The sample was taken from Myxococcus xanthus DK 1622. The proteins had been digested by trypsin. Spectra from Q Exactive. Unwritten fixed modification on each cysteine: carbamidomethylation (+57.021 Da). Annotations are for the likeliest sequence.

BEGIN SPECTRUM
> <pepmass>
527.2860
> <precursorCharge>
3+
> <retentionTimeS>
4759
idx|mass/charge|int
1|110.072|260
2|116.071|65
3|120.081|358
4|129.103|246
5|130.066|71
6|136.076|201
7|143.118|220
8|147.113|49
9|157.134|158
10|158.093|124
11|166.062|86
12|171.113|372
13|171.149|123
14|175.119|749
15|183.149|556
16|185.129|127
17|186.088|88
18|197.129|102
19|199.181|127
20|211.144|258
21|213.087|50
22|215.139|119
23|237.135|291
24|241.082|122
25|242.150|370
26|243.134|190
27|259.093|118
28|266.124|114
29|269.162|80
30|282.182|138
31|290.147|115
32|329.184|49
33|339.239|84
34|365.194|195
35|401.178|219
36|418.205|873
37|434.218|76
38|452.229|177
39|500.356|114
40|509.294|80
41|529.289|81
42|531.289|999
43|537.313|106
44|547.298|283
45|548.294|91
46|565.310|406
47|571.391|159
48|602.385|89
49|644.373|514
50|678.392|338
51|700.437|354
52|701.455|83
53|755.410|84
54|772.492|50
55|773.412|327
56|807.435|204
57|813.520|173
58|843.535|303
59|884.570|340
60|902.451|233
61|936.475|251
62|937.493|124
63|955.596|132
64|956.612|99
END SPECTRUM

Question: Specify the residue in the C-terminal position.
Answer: Arginine, written R.

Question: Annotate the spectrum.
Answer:
y4 531.289
y3 418.205
y1 175.119
y5 644.373
b5 565.310
internal-IQ 242.150
b6 678.392
y6 773.412
b2 237.135
b5-H2O 547.298
Imm-H 110.072
b8 936.475
y7 902.451
y3-NH3 401.178
b7 807.435
b3 365.194
internal-LE 243.134
b4 452.229
y1-NH3 158.093
internal-EE-H2O 241.082
internal-LE-CO 215.139
internal-EE 259.093
y2 290.147
internal-HQ 266.124
a5 537.313
y6-H2O 755.410
b4-H2O 434.218
internal-QSL 329.184

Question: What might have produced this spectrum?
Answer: VHQSLLEELIQDR, 99%

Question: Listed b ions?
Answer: b2, b3, b4, b5, b6, b7 and b8.

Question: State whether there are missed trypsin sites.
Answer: Count: 0.

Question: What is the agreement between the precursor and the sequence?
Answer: Calculated m/z 527.2861 implies an error of -0.3 ppm.

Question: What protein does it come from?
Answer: Oxidoreductase, NAD-dependent (MXAN_6016, Q1CZM2), residues 278 to 290.